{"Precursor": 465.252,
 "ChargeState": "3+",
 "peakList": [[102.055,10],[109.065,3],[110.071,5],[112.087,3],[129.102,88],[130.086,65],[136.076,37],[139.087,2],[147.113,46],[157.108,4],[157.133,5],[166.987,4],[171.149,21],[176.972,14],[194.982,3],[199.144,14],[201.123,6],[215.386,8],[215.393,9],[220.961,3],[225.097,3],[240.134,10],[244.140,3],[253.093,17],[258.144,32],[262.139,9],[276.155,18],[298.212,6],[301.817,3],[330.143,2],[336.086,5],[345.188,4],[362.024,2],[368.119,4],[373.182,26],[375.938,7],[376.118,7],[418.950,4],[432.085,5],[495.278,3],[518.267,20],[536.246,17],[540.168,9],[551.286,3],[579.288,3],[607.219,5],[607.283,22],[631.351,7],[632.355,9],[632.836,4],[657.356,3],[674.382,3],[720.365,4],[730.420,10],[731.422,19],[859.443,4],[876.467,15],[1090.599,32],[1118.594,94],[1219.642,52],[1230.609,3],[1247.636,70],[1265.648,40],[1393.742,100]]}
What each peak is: 102.055 is immonium E, 112.087 is immonium R-NH3, 129.102 is y1-H2O, 130.086 is y1-NH3, 136.076 is immonium Y, 147.113 is y1, 244.140 is b2, 258.144 is y2-H2O, 276.155 is y2, 345.188 is a3, 373.182 is b3, 495.278 is b8++, 536.246 is b4, 551.286 is b9-NH3++, 579.288 is a5, 607.283 is b5, 657.356 is y5-NH3, 674.382 is y5, 720.365 is b6, 859.443 is b7-NH3, 876.467 is b7, 1090.599 is a9, 1118.594 is b9, 1219.642 is a10, 1230.609 is b10-NH3, 1247.636 is b10, 1393.742 is prec
Top hit: RSEYAIRLEEK (prob. 0.99)
Intensity explained: 71%; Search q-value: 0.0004; Precursor neutral mass: 1392.734 Da; Residues the ladder does not order: R1-S2

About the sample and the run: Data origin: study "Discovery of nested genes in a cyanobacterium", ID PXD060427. Sample: Synechocystis sp. PCC 6803. The study combined ribosome profiling and deep proteomics to identify nested genes in the cyanobacterium Synechocystis sp. PCC 6803. FLAG-tagged proteins, including nested-gene products and their host-gene products, with sfGFP-FLAG as control, were expressed from a rhamnose-inducible plasmid and subjected to anti-FLAG co-immunoprecipitation in triplicate. Sample details: strain: PCC 6803 wild type; material: cells; genotype: wild type carrying rhamnose-inducible FLAG-tagged protein plasmid; medium: CD medium, high-density cultivation; time: 24 h after rhamnose induction; extract: anti-FLAG co-immunoprecipitation eluate. The proteins had been digested by trypsin. Data acquired on Q Exactive HF. Processing: isotope clusters collapsed and converted to charge 1; other peaks left as measured.